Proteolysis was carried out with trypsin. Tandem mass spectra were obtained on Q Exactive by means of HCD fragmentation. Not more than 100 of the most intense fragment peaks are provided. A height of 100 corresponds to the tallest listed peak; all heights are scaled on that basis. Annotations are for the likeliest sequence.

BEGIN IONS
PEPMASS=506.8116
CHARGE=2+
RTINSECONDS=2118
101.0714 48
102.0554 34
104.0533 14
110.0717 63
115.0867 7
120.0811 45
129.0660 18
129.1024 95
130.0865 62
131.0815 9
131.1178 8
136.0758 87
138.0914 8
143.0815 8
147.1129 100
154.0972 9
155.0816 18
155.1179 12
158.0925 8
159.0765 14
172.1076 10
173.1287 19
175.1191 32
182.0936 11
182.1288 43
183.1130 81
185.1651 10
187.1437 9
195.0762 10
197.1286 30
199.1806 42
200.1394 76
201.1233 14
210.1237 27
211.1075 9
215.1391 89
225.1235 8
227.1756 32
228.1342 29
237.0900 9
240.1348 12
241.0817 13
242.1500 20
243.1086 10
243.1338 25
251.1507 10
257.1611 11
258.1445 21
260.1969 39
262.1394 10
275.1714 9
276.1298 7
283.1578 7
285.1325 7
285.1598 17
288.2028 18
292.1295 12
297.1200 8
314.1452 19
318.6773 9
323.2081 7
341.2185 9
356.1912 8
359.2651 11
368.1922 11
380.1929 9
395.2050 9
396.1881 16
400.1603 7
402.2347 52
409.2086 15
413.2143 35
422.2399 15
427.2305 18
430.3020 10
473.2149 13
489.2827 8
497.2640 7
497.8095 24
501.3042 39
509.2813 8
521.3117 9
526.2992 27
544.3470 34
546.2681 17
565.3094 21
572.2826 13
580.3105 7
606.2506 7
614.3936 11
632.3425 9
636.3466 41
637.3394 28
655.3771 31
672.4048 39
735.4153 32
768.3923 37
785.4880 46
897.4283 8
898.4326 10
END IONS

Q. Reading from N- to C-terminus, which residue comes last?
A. K, that is, lysine.

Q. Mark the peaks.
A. y(1) (147.1129), y(1)-H2O (129.1024), a(2) (200.1394), y(1)-NH3 (130.0865), a(1) (101.0714), y(7) (785.4880), b(6)-H2O (636.3466), y(2) (260.1969), y(6) (672.4048), int(QNAV) (413.2143), y(5) (544.3470), b(7)-H2O (735.4153), y(6)-NH3 (655.3771), b(2) (228.1342), b(2)-H2O (210.1237), precursor-H2O(2+) (497.8095), b(5)-H2O (565.3094), int(QNA) (314.1452), int(IQNA) (427.2305), y(3) (359.2651), y(4) (430.3020), b(3) (341.2185), b(2)-NH3 (211.1075), int(IQN) (356.1912), b(3)-H2O (323.2081)

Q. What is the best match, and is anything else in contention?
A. QVIQNAVIK
ID confidence: very high, 99%
Could also be: n/a

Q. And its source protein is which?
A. Glucosidase II subunit alpha (GCS2alpha, Q7KMM4), residues 672 to 680.

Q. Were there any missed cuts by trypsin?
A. The peptide contains none.

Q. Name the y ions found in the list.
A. y1, y2, y3, y4, y5, y6 and y7.